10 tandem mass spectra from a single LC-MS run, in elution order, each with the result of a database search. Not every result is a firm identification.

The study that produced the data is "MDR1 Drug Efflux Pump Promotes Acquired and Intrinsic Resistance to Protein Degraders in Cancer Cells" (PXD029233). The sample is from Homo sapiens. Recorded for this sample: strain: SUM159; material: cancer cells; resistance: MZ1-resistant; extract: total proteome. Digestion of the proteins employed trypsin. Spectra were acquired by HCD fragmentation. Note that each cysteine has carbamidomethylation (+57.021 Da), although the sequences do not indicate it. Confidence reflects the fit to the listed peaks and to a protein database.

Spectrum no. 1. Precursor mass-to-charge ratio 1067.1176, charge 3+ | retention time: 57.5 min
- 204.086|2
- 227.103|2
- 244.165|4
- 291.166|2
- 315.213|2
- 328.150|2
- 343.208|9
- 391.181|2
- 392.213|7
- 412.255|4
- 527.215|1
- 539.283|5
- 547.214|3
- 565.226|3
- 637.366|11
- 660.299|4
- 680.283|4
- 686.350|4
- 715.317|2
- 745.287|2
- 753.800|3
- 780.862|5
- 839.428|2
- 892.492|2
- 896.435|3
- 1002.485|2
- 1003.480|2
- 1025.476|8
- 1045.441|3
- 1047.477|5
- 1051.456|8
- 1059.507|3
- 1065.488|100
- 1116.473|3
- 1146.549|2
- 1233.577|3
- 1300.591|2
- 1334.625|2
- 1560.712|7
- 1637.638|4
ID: RSVPCDSNEANEM[Oxidation]MPETSSGYSDPQPAPK as its M+2 isotope
Est. probability: 90%
Competing matches: RSVPCDSNEANEMM[Oxidation]PETSSGYSDPQPAPK as its M+2 isotope (confidence 10%)
Peak labels (first sequence):
y2+: 244.165
y4+: 412.255
y6+: 637.366
y8+: 839.428
y9+: 1002.485
y10+: 1059.507
y11+: 1146.549
y12+: 1233.577
y13+: 1334.625
y15+: 1560.712
y15++: 780.862
b3+: 343.208
b6+: 715.317
b9+: 1045.441
b10+: 1116.473
b12++: 680.283
b13++: 753.800
b14+: 1637.638
b13-NH3++: 745.287
a3+: 315.213
PET internal: 328.150
y9+ 13C: 1003.480

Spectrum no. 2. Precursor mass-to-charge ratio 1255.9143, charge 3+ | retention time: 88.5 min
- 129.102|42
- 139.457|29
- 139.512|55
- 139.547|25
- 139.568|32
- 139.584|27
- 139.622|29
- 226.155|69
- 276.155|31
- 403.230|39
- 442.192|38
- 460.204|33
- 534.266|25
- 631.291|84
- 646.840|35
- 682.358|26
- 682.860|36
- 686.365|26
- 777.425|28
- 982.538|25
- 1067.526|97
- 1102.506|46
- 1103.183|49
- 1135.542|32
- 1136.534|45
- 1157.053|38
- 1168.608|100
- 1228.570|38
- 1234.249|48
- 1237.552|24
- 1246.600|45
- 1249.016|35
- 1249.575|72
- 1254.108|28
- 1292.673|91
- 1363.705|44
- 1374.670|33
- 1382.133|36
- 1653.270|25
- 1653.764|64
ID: ETQTPVM[Oxidation]AQPKEDEEEDDDVVAPKPPIEPEEEK as its M+1 isotope
Est. probability: 55%
Peak labels:
y2+: 276.155
y5+: 631.291
y9+: 1067.526
y9++: 534.266
y11+: 1292.673
y11++: 646.840
y12+: 1363.705
y12++: 682.358
y24++: 1382.133
y29++: 1653.270
b4+: 460.204
y1-H2O+: 129.102
b4-H2O+: 442.192
p-CH4SO+++: 1234.249
p-H2O+++: 1249.575
y12++ 13C: 682.860
y29++ 13C: 1653.764

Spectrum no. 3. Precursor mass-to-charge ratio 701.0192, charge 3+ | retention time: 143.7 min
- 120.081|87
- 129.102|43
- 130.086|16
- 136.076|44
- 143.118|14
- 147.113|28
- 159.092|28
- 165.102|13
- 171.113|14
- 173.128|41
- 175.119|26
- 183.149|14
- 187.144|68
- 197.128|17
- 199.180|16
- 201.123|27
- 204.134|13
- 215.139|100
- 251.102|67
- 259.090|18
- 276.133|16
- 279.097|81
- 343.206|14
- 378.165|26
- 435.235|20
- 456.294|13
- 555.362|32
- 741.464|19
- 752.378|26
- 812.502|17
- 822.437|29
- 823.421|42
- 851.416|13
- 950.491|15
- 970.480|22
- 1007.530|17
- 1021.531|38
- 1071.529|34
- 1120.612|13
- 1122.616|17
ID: EEVPEGM[Oxidation]EEAAVASVVLPAR as its M+2 isotope
Est. probability: 90%
Species: Homo sapiens
Peak labels:
y1+: 175.119
y3+: 343.206
y4+: 456.294
y5+: 555.362
y7+: 741.464
y8+: 812.502
b2+: 259.090

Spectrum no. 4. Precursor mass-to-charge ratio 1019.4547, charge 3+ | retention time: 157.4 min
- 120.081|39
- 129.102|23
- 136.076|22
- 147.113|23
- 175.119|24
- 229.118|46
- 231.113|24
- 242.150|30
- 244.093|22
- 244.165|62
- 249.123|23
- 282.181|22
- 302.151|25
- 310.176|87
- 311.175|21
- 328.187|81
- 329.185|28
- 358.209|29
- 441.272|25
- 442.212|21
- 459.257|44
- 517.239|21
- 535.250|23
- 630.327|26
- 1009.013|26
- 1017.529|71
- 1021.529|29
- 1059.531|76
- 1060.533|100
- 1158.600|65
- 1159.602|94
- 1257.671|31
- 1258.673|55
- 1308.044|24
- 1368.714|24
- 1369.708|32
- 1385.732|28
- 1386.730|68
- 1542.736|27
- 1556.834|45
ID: no peptide assigned

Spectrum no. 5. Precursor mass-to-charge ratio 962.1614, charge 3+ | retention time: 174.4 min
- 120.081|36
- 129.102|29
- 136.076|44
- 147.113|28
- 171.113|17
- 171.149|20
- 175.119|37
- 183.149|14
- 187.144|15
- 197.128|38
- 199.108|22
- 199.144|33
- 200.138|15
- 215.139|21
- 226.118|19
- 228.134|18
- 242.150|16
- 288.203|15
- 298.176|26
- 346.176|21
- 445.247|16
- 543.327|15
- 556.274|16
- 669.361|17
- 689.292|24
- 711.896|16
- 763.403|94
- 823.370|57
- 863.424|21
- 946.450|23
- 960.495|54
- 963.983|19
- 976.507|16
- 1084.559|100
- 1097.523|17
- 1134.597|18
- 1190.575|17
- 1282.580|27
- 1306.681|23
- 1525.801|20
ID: IQENALPM[Oxidation]MLAEPPQNLIAQSQSGTGK as its M+2 isotope
Est. probability: 45%
Competing matches: IQENALPMM[Oxidation]LAEPPQNLIAQSQSGTGK as its M+2 isotope (confidence 45%)
Species: Homo sapiens
Peak labels (first sequence):
y1+: 147.113
y9+: 863.424
y10+: 976.507
y15+: 1525.801
y15++: 763.403
b2+: 242.150
b5+: 556.274
b6+: 669.361
y1-H2O+: 129.102

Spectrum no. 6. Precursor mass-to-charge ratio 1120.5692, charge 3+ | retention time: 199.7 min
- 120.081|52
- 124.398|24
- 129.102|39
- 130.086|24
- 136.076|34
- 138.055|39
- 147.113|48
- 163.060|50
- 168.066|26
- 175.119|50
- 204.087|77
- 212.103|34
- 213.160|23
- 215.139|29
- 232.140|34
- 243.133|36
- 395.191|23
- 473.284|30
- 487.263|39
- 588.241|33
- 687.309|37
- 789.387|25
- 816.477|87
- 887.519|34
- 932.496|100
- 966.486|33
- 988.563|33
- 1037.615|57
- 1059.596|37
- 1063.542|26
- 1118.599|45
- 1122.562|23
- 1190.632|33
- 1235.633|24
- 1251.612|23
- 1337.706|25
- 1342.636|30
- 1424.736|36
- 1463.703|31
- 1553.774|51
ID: IVIFTQGRDDTIM[Oxidation]ATESEVTAFAVLDQDQK as its M+2 isotope
Est. probability: 60%
Peak labels:
y1+: 147.113
y9+: 1063.542
y11+: 1235.633
b2+: 213.160
y1-H2O+: 129.102
y1-NH3+: 130.086
imm F: 120.081

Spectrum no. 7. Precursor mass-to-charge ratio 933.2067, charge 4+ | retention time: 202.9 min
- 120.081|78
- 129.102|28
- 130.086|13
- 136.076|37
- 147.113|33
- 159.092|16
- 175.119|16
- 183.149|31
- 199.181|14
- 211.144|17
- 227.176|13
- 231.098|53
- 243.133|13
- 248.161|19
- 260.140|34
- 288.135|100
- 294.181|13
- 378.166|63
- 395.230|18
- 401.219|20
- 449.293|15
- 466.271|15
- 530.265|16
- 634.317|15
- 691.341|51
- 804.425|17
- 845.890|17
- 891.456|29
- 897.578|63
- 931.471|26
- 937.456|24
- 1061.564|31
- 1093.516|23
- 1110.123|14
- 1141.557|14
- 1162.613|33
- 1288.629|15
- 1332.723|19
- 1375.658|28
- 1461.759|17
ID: LPRGAGGADPSHSCPRGAAGQSSWAPAGQEFASFLTK as its M+3 isotope
Est. probability: 30%
Competing matches: PPAGECVTFYFQNTFLDTQLESTYRKGEGVFK (confidence 15%)
Peak labels (first sequence):
y1+: 147.113
y2+: 248.161
b2+: 211.144
y1-H2O+: 129.102
y1-NH3+: 130.086
b3-H2O++: 175.119
a2+: 183.149
imm F: 120.081
imm W: 159.092

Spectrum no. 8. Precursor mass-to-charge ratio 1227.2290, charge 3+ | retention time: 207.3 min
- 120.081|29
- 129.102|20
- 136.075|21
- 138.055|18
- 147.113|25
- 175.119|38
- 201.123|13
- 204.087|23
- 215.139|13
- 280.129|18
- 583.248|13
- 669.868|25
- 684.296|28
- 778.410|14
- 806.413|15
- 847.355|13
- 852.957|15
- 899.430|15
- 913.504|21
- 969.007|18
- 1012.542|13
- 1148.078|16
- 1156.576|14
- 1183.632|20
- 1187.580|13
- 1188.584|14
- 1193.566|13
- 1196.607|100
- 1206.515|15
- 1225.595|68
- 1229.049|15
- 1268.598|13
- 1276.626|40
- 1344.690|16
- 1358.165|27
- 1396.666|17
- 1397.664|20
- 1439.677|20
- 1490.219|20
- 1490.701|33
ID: KPSVPCPEPRTTSGQQGIWTSTESLSSSNSDDN[Deamidated]K as its M+1 isotope
Est. probability: 30%
Competing matches: KPSVPCPEPRTTSGQQGIWTSTESLSSSN[Deamidated]SDDNK as its M+1 isotope (confidence 5%); KPSVPCPEPRTTSGQQGIWTSTESLSSSNSDDNK as its M+2 isotope (confidence 5%)
Peak labels (first sequence):
y1+: 147.113
b21++: 1148.078
y1-H2O+: 129.102
y23-H2O++: 1206.515
b26-H2O++: 1397.664

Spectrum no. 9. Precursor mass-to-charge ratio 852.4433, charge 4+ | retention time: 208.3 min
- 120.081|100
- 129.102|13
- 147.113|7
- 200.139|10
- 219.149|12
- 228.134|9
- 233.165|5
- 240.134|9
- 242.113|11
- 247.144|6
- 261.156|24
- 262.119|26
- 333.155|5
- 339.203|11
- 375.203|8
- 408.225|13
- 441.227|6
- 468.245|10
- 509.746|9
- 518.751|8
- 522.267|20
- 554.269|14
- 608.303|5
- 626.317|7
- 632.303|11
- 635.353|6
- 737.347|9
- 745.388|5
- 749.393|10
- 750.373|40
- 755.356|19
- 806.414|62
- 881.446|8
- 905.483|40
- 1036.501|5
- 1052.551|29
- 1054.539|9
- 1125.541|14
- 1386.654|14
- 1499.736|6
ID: LAPQVHNTTSRELNVSKIGSFAEPSSVSFSSK as its M+2 isotope
Est. probability: 40%
Competing matches: LAPQVHN[Deamidated]TTSRELNVSKIGSFAEPSSVSFSSK as its M+1 isotope (confidence 10%); LAPQVHNTTSRELN[Deamidated]VSKIGSFAEPSSVSFSSK as its M+1 isotope (confidence 10%)
Peak labels (first sequence):
y1+: 147.113
y4+: 468.245
y11+: 1125.541
y1-H2O+: 129.102
y10-H2O+: 1036.501
y10-H2O++: 518.751
y11-H2O++: 554.269
imm F: 120.081

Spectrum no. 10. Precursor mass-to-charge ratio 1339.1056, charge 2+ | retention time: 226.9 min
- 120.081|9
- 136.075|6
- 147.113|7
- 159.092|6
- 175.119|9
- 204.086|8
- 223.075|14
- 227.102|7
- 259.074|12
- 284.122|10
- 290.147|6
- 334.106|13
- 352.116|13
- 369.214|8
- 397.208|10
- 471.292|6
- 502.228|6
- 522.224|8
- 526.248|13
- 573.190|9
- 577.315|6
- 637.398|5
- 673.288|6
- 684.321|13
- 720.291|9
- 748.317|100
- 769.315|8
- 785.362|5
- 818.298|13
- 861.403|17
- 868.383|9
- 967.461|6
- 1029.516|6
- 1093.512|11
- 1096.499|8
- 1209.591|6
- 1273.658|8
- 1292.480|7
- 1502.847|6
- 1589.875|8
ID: WDFAAEPEDCAPVVVELPEGIEM[Oxidation]G as its M+1 isotope
Est. probability: 90%
Species: Homo sapiens
Peak labels:
y2+: 223.075
y3+: 352.116
y5+: 522.224
y7+: 748.317
y8+: 861.403
b6+: 720.291
b11+: 1292.480
y3-H2O+: 334.106
y7-CH4SO+: 684.321
EP internal: 227.102
PEG internal: 284.122
FAA internal: 290.147
LPEG internal: 397.208
PEGIE internal: 526.248
PEGIEM[Oxidation] internal: 673.288
imm F: 120.081
imm W: 159.092